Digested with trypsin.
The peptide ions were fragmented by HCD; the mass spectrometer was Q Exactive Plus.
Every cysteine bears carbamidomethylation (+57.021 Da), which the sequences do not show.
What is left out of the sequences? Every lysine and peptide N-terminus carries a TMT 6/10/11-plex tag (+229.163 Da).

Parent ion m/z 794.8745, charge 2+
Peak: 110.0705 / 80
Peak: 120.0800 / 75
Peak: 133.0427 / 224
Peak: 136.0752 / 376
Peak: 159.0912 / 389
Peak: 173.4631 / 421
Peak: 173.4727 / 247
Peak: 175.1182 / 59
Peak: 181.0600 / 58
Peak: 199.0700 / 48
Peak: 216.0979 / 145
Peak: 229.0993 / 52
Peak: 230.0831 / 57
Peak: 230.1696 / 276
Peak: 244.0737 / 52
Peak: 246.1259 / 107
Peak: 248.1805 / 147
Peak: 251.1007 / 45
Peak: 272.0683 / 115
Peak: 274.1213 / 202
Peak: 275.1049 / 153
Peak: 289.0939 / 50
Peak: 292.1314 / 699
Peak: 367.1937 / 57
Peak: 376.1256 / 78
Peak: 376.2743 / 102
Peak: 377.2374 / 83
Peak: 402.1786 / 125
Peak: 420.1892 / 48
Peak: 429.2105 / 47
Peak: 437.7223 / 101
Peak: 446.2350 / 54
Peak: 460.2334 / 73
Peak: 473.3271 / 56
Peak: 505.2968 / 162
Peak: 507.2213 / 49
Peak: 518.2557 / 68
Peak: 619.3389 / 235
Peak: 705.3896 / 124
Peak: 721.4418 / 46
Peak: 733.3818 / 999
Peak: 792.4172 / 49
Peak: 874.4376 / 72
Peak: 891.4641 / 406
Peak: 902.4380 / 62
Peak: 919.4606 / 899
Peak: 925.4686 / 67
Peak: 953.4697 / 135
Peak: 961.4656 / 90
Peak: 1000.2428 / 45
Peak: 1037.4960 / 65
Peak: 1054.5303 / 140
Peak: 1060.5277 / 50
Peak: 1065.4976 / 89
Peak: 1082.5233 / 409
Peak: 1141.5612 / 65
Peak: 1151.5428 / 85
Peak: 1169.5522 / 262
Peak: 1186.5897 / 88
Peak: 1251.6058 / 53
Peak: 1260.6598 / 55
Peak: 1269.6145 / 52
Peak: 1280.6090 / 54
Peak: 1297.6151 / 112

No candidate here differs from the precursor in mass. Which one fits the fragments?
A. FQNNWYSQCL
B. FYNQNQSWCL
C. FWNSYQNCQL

Choice A, FQNNWYSQCL. Matched b and y ions by option: 11 for A, 3 for B and 3 for C.

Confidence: 99%
Annotation: 120.0800 = Imm-F, 133.0427 = Imm-C(cam), 136.0752 = Imm-Y, 159.0912 = Imm-W, 216.0979 = int(SQ), 230.1696 = tag ion, 251.1007 = int(YS), 274.1213 = y2-H2O, 289.0939 = int(QC), 292.1314 = y2, 376.1256 = int(SQC), 377.2374 = b1, 402.1786 = y3-H2O, 420.1892 = y3, 505.2968 = b2, 507.2213 = y4, 619.3389 = b3, 705.3896 = a4, 733.3818 = b4, 891.4641 = a5, 902.4380 = b5-NH3, 919.4606 = b5, 1054.5303 = a6, 1065.4976 = b6-NH3, 1082.5233 = b6, 1141.5612 = a7, 1151.5428 = b7-H2O, 1169.5522 = b7, 1269.6145 = a8, 1297.6151 = b8